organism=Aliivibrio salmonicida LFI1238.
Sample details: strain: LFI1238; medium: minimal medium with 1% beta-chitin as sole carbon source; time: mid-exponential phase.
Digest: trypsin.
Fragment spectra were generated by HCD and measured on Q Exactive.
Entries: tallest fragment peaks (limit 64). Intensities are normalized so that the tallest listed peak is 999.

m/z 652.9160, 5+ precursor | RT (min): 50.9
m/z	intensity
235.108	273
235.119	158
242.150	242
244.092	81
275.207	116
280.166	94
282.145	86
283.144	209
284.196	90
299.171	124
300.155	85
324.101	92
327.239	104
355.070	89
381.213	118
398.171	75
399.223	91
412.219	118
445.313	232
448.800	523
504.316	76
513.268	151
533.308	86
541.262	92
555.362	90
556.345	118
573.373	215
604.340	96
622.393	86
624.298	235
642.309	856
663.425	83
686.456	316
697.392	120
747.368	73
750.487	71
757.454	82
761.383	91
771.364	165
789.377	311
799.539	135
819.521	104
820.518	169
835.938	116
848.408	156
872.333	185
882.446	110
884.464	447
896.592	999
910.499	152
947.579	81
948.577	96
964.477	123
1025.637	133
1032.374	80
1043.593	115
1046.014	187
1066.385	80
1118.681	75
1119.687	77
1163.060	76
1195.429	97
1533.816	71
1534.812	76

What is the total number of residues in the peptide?
It has 27 residues.

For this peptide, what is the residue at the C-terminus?
Lysine, written K.

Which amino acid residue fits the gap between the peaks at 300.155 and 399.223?
That is a gap of 99.068, so it matches valine (V) (residue mass 99.068).

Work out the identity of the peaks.
275.21 [y2]; 445.31 [y4]; 573.37 [y5]; 686.46 [y6]; 799.54 [y7]; 896.59 [y8]; 448.80 [y8++]; 1025.64 [y9]; 1533.82 [y13]; 835.94 [y14++]; 884.46 [y15++]; 964.48 [y16++]; 1046.01 [y17++]; 1163.06 [y19++]; 300.16 [b3]; 399.22 [b4]; 513.27 [b5]; 642.31 [b6]; 789.38 [b7]; 556.35 [y5-NH3]; 504.32 [y9-H2O++]; 282.15 [b3-H2O]; 381.21 [b4-H2O]; 624.30 [b6-H2O]; 771.36 [b7-H2O]; 761.38 [a7]; 235.11 [internal FS]; 235.12 [internal PH]; 242.15 [internal IQ]; 244.09 [internal NE]; 299.17 [internal IQG]; 324.10 [internal YC(cam)]; 398.17 [internal SFY]; 412.22 [internal PTVN]; 541.26 [internal PTVNE]; 622.39 [internal PLIQGL]; 1534.81 [y13 iso1]

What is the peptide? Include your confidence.
TPTVNEFFSFYC(cam)PHC(cam)NSFEPLIQGLKK
P(correct): 0.99

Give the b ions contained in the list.
b3, b4, b5, b6 and b7.

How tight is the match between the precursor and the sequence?
By calculation the m/z is 652.9167, which means an error of -1.1 ppm.

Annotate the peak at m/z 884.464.
m/z 884.464 is due to y15++, that is, the last 15 residues (PHCNSFEPLIQGLKK), charge 2+.

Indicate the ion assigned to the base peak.
m/z: 896.592 | Ion: y8 | Description: the last 8 residues (PLIQGLKK), charge 1+